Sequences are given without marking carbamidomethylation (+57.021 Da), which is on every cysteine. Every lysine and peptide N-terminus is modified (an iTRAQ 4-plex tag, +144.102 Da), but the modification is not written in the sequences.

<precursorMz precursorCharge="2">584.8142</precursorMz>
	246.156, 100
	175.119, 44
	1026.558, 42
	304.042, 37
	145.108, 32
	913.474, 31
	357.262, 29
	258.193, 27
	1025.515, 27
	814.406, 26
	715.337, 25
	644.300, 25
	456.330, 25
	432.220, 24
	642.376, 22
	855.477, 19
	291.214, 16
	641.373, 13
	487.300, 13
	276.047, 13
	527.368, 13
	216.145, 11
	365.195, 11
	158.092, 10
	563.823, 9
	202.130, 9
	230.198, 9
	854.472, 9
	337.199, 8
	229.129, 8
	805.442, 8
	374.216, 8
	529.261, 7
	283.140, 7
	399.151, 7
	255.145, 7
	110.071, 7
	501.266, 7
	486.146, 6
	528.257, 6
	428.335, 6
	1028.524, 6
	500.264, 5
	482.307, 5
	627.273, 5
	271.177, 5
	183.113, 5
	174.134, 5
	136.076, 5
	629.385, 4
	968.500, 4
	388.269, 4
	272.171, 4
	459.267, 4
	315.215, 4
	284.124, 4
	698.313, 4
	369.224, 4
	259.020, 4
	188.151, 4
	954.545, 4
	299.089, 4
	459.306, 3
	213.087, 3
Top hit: GYYPGQLAR
Match confidence: almost certain
PTMs: only the fixed ones; Formula: C51[13C]3H81N14[15N]O14; Monoisotopic mass: 1167.6158 Da; Explained intensity: 32%; Cleavages seen: 6 of 8; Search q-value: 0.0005
Explained peaks: imm Y = 136.076, tag ion = 145.108, y1-NH3 = 158.092, a1 = 174.134, y1 = 175.119, b1 = 202.130, y2-NH3 = 229.129, y2 = 246.156, PGQ internal = 283.140, a2 = 337.199, b2 = 365.195, y4 = 487.300, a3 = 500.264, b3 = 528.257, y6 = 641.373

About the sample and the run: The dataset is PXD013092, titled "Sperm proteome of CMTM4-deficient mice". Sample: Mus musculus. Recorded for this sample: material: sperm; itraq mix: Cmtm4 knockout and wild type. The sample was digested using trypsin. Acquisition was done on Q Exactive.